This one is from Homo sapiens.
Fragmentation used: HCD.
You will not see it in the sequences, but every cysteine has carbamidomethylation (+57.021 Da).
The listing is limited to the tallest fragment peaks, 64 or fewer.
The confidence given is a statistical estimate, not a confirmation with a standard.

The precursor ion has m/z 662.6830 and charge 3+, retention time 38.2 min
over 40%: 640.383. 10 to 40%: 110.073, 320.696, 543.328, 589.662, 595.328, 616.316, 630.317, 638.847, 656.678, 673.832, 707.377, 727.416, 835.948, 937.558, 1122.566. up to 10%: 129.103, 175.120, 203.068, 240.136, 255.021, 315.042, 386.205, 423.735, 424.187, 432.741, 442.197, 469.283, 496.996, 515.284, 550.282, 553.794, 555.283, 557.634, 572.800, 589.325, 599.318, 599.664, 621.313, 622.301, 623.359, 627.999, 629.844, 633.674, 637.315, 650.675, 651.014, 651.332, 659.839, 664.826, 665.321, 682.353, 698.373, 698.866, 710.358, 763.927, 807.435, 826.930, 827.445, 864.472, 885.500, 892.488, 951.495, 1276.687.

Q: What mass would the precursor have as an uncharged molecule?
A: Multiplying (m/z − 1.00728) by 3 gives a neutral mass of 1985.027 Da.

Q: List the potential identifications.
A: SDLGSLHGLAGNHSPPISAR
ID confidence: secure, 99%

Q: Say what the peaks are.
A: {"y6": 640.383, "y7": 727.416, "y14^2": 707.377, "y6^2": 320.696, "imm(H)": 110.073, "y17^2": 835.948, "y13^2": 638.847, "b14^2": 673.832, "p-H2O^3": 656.678, "b13^2": 630.317, "y18^3": 595.328, "b12": 1122.566, "y5": 543.328, "b14-NH3^2": 665.321, "y15^2": 763.927, "y14-NH3^2": 698.866, "b14-H2O^2": 664.826, "y8^2": 432.741, "b7": 710.358, "y1": 175.120, "y17^3": 557.634, "y13": 1276.687, "y6-NH3": 623.359, "y13-H2O^2": 629.844, "y14-H2O^2": 698.373, "b2": 203.068, "y8-H2O^2": 423.735, "y8": 864.472, "y18^2": 892.488, "b10": 951.495, "y19^3": 633.674, "y11^2": 553.794, "b13-H2O^2": 621.313, "b6-H2O": 555.283, "b5-H2O": 442.197, "y16^2": 807.435, "a7": 682.353}